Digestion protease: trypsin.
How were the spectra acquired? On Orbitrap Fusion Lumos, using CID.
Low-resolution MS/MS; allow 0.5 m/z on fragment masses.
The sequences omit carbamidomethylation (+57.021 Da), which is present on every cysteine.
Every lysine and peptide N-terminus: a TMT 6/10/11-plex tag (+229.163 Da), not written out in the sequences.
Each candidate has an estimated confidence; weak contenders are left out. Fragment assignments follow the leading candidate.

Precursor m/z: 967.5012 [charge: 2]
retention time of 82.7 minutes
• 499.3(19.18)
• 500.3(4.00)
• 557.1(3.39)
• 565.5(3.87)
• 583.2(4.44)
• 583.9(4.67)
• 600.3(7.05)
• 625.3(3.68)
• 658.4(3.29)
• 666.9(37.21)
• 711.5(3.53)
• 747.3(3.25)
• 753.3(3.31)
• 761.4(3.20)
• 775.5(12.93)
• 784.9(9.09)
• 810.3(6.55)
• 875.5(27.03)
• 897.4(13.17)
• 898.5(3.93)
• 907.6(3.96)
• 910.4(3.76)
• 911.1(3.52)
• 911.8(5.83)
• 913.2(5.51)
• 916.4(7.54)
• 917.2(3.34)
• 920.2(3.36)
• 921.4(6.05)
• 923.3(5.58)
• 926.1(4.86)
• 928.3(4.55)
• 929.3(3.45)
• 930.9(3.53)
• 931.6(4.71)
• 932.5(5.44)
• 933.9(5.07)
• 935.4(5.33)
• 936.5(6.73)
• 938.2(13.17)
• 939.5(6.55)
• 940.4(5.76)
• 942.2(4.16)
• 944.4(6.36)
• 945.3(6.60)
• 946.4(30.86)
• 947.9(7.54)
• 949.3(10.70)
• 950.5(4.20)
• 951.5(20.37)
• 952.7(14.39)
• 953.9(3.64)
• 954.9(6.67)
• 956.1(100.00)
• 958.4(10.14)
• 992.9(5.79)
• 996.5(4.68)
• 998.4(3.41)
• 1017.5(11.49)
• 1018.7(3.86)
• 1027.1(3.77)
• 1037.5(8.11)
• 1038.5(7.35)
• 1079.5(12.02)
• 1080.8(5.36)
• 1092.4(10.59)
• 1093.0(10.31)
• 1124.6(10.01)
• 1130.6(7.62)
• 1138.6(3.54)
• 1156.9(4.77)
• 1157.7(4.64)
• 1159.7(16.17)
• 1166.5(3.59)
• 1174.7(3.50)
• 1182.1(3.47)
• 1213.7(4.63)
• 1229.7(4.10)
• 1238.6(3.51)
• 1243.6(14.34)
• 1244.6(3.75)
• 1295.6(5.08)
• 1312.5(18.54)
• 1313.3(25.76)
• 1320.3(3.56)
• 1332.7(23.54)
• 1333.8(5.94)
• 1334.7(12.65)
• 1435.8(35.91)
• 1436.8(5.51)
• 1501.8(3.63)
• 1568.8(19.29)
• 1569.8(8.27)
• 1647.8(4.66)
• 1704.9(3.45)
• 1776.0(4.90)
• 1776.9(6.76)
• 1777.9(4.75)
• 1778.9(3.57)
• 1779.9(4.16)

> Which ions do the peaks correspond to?
600.3 → y5
897.4 → y8
996.5 → y9
1159.7 → y10
1435.8 → y12
1647.8 → y14
499.3 → b3
775.5 → b5
1037.5 → b7
1124.6 → b8
1334.7 → b10
910.4 → a6
958.4 → precursor-H2O 2+
500.3 → b3 isotope
898.5 → y8 isotope
1436.8 → y12 isotope

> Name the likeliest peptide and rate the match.
GPDFEYVSPIPAWAR
Chance of being right: 0.99
Not ruled out: none found

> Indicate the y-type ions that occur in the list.
y5, y8, y9, y10, y12 and y14.

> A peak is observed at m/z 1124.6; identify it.
The peak at m/z 1124.6 is b8: the first 8 residues (GPDFEYVS), charge 1+.

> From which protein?
Pseudouridylate synthase RPUSD2 (Rpusd2, Q149F1), residues 533 to 547.

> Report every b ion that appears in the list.
b3, b5, b7, b8 and b10.